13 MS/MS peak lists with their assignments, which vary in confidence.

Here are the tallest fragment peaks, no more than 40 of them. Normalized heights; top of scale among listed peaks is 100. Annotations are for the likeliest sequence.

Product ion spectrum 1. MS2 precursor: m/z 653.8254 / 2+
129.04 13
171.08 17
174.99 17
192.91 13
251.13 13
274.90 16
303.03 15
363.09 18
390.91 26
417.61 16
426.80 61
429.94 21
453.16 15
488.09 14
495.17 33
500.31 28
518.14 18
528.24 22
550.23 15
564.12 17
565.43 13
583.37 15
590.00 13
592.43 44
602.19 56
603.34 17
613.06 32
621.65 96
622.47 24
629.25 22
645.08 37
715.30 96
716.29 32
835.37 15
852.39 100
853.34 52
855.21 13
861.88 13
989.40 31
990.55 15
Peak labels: b2 = 171.08 | y1 = 174.99 | y2 = 303.03 | y7++ = 426.80 | y4 = 488.09 | y8++ = 495.17 | y5 = 602.19 | y5 M+1 = 603.34 | prec-H2O++ = 645.08 | y6 = 715.30 | y6 M+1 = 716.29 | y7-NH3 = 835.37 | y7 = 852.39 | y7 M+1 = 853.34 | y8 = 989.40 | y8 M+1 = 990.55
Top hit: GLM(+15.99)HHLNNAQR - high

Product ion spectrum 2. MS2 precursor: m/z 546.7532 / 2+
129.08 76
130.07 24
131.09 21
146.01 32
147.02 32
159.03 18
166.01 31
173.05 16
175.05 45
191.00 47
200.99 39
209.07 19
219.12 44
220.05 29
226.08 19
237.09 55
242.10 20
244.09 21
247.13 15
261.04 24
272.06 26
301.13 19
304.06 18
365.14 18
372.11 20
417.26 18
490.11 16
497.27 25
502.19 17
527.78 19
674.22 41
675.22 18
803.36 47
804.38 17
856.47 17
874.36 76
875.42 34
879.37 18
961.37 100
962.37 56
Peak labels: y1 = 175.05 | a2 = 191.00 | b2-H2O = 200.99 | b2 = 219.12 | b3-H2O = 272.06 | y2 = 304.06 | y3 = 417.26 | y5 = 674.22 | y5 M+1 = 675.22 | y6 = 803.36 | y6 M+1 = 804.38 | y7 = 874.36 | y7 M+1 = 875.42 | y8 = 961.37 | y8 M+1 = 962.37
Top hit: MSAEEQLER - fairly high

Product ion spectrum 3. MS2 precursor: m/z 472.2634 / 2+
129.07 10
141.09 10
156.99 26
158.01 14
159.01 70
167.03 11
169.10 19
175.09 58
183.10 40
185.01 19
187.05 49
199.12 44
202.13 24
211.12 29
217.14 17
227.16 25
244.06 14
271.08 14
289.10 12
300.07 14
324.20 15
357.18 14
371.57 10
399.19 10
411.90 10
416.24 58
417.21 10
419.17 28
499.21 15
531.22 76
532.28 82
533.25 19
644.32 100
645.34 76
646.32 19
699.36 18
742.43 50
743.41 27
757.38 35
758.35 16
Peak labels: y1-H2O = 156.99 | a2 = 159.01 | b2-H2O = 169.10 | y1 = 175.09 | b2 = 187.05 | b3 = 300.07 | y3-NH3 = 399.19 | y3 = 416.24 | y3 M+1 = 417.21 | y4 = 531.22 | y5 = 644.32 | y6 = 757.38 | y6 M+1 = 758.35
Top hit: DALLDQIR - fairly high

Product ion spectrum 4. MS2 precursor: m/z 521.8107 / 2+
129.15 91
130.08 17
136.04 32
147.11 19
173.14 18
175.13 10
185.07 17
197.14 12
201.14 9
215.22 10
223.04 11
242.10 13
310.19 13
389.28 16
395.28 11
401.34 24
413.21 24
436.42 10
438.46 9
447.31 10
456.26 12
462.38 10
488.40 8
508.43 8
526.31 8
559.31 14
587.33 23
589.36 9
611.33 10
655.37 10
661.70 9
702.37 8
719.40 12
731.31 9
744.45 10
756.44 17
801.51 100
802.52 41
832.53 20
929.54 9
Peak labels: y1-H2O = 129.15 | y1 = 147.11 | b2 = 242.10 | y3 = 389.28 | y7++ = 401.34 | b4-H2O = 436.42 | y4 = 488.40 | y5 = 589.36 | y7 = 801.51 | y7 M+1 = 802.52
Top hit: KIPDTVLEK - fairly high

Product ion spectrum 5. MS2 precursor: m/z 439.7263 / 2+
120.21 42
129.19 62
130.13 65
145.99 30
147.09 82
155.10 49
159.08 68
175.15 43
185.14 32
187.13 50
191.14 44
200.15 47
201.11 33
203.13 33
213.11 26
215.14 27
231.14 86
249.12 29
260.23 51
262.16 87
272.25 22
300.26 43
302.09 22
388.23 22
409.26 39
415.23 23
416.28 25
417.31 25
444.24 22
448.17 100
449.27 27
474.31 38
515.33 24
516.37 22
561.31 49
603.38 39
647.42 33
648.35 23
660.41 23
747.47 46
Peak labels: y1 = 147.09 | imm W = 159.08 | a2 = 191.14 | y2 = 262.16 | y4-H2O++ = 272.25 | y3 = 448.17 | y3 M+1 = 449.27 | y4 = 561.31 | y5 = 660.41 | y6 = 747.47
Top hit: MSVIWDK - fairly high

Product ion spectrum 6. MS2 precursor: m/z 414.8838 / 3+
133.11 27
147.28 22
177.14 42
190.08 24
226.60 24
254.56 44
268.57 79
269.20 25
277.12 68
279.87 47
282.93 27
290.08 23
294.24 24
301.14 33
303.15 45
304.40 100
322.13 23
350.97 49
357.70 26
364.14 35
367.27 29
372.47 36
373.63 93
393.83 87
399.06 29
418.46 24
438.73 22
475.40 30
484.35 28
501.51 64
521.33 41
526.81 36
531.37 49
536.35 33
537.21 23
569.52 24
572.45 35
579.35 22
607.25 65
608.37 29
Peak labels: b4++ = 268.57 | b2 = 294.24 | y2 = 303.15 | b5++ = 304.40 | y7++ or y3 = 418.46 | y8++ = 475.40 | b4 = 536.35 | b5 = 607.25 | b5 M+1 = 608.37
Top hit: HRIEAAM(+15.99)DRK - high

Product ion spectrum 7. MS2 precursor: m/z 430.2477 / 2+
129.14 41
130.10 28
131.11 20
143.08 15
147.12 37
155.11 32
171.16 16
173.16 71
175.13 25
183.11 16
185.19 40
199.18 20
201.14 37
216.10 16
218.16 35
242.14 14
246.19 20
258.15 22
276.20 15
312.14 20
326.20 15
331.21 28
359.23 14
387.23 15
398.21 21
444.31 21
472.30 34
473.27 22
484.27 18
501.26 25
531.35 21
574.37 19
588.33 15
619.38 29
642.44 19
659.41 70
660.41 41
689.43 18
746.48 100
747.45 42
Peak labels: y1-H2O = 129.14 | a2 = 143.08 | y1 = 147.12 | b2 = 171.16 | y2 = 246.19 | a3 = 258.15 | y3 = 359.23 | b5-NH3 = 484.27 | b5 = 501.26 | y5 = 574.37 | y6 = 689.43 | y7 = 746.48 | y7 M+1 = 747.45
Top hit: LGDSQLVK - fairly high

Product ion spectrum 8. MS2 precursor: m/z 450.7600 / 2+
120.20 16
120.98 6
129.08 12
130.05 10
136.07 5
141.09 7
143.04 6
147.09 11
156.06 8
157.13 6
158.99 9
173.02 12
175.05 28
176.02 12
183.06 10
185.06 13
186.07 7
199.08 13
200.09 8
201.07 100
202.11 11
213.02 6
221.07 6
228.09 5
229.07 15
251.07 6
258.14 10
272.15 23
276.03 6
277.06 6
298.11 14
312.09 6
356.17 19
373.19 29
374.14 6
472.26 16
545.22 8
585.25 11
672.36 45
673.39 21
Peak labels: y1 = 175.05 | a2 = 201.07 | b2 = 229.07 | y2-H2O = 258.14 | y2 = 276.03 | b3-H2O = 298.11 | y3-NH3 = 356.17 | y3 = 373.19 | y3 M+1 = 374.14 | y4 = 472.26 | y5 = 585.25 | y6 = 672.36 | y6 M+1 = 673.39
Top hit: DISLVPTR - medium / LSN(+0.98)LVTPR - very low

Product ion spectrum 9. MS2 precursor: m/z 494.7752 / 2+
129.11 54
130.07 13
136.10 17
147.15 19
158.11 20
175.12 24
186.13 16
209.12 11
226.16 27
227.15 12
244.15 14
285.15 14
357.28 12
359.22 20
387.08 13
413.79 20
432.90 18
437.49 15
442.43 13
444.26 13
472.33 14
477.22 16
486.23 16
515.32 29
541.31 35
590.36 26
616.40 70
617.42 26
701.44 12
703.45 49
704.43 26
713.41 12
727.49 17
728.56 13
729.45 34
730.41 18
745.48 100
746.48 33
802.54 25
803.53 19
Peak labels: a2 or y1-NH3 = 158.11 | y1 = 175.12 | b2 = 186.13 | b3 = 285.15 | y3 = 359.22 | y6 = 704.43
Top hit: KGVSEQ(+0.98)IAR - fairly high

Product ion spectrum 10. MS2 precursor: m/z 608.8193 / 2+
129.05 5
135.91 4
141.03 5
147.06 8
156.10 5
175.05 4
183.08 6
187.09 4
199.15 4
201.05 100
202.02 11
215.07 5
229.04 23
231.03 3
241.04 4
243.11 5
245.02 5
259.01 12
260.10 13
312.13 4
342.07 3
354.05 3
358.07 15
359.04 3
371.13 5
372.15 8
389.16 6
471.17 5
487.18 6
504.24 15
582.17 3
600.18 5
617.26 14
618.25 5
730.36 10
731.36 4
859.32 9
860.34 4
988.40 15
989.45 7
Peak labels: y1-H2O = 129.05 | y1 = 147.06 | a2 = 201.05 | b2 = 229.04 | y2-NH3 = 243.11 | y2 = 260.10 | b3 = 358.07 | b3 M+1 = 359.04 | y3-H2O = 371.13 | y3-NH3 = 372.15 | y3 = 389.16 | y4 = 504.24 | b5-H2O = 582.17 | y5 = 617.26 | y5 M+1 = 618.25 | y6 = 730.36 | y6 M+1 = 731.36 | y7 = 859.32 | y7 M+1 = 860.34 | y8 = 988.40 | y8 M+1 = 989.45
Top hit: DIEEIIDELK - fairly high

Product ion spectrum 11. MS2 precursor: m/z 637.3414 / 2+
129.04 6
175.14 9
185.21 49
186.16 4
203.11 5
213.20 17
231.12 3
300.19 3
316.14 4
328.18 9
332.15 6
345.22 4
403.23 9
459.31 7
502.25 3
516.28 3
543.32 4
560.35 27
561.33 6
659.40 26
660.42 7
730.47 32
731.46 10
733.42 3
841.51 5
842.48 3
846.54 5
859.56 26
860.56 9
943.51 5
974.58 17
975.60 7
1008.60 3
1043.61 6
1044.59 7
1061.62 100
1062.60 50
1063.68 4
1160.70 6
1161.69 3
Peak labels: y1 = 175.14 | a2 = 185.21 | b2 = 213.20 | b3 = 300.19 | y3-NH3 = 328.18 | y3 = 345.22 | y4 = 459.31 | a5 = 516.28 | y5-NH3 = 543.32 | y5 = 560.35 | y5 M+1 = 561.33 | y6 = 659.40 | y6 M+1 = 660.42 | y7 = 730.47 | y7 M+1 = 731.46 | y8-H2O = 841.51 | y8 = 859.56 | y8 M+1 = 860.56 | y9 = 974.58 | y9 M+1 = 975.60 | y10-H2O = 1043.61 | y10-NH3 = 1044.59 | y10 = 1061.62 | y10 M+1 = 1062.60 | y11 = 1160.70 | y11 M+1 = 1161.69
Top hit: LVSDEAVTNGLR - fairly high

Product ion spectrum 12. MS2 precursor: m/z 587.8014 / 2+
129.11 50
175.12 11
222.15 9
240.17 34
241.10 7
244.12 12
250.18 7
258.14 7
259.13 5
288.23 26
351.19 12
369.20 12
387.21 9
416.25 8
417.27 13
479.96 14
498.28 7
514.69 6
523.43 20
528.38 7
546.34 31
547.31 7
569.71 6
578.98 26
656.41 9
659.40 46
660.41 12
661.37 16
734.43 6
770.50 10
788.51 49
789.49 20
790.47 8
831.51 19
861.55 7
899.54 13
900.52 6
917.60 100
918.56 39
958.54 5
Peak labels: y1 = 175.12 | b2-H2O = 240.17 | b2 = 258.14 | y2 = 288.23 | b3-H2O = 369.20 | b3 = 387.21 | y3 = 417.27 | b4-H2O = 498.28 | y8++ = 523.43 | y4-H2O = 528.38 | y4 = 546.34 | y4 M+1 = 547.31 | prec-H2O++ = 578.98 | y5 = 659.40 | y5 M+1 = 660.41 | y6-H2O = 770.50 | y6 = 788.51 | y6 M+1 = 789.49 | y7-H2O = 899.54 | y7 = 917.60 | y7 M+1 = 918.56
Top hit: EKEELEEIR - fairly high

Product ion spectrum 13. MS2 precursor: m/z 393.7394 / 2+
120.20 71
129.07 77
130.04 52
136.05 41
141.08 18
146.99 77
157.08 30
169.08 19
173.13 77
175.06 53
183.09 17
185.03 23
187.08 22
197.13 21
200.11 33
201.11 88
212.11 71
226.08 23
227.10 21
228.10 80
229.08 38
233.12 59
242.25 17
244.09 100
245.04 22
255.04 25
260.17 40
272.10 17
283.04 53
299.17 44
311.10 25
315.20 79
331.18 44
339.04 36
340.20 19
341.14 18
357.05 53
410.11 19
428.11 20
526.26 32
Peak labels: y1-H2O = 129.07 | y1 = 146.99 | a2 = 201.11 | y2-H2O = 242.25 | y2 = 260.17 | a3 = 315.20 | y3 = 331.18
Top hit: VENLALK - low / DLLNALK - very low

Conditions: Sampled organism(s): Homo sapiens. The peptides were measured on Orbitrap Fusion. Expect fragment mass errors of up to 0.5 m/z.